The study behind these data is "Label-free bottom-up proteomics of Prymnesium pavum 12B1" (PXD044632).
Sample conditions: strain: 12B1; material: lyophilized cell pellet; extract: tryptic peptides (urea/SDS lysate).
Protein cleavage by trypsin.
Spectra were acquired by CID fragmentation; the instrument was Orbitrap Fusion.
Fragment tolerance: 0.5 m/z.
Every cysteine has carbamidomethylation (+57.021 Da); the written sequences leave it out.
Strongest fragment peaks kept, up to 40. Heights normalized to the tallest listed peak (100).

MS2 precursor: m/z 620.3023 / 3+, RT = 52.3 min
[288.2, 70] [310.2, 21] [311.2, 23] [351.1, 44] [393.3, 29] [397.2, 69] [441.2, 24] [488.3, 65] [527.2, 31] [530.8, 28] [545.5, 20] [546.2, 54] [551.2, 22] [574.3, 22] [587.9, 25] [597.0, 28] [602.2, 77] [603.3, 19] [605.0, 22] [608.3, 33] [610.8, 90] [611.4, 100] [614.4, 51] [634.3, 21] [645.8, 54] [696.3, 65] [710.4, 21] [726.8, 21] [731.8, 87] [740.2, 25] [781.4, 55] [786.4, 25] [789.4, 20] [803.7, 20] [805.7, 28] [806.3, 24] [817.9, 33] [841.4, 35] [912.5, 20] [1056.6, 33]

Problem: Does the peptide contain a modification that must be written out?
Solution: Yes. On the peptide: cyclisation to pyroglutamate on the N-terminus.

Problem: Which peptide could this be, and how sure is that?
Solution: (-17.03)-QIGDATTEKEEKEELR
Probability correct: 99%

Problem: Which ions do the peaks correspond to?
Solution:
ion	m/z
y2	288.2
y4	546.2
y8(2+)	530.8
y10(2+)	645.8
y11(2+)	696.3
y12(2+)	731.8
y12(3+)	488.3
y13(2+)	789.4
y14(2+)	817.9
b4	397.2
b10	1056.6
b6-H2O	551.2
b14(2+) or y6-NH3	786.4
p-H2O(3+)	614.4

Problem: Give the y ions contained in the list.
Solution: y2, y4, y8, y10, y11, y12, y13 and y14.

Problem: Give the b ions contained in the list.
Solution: b4 and b10.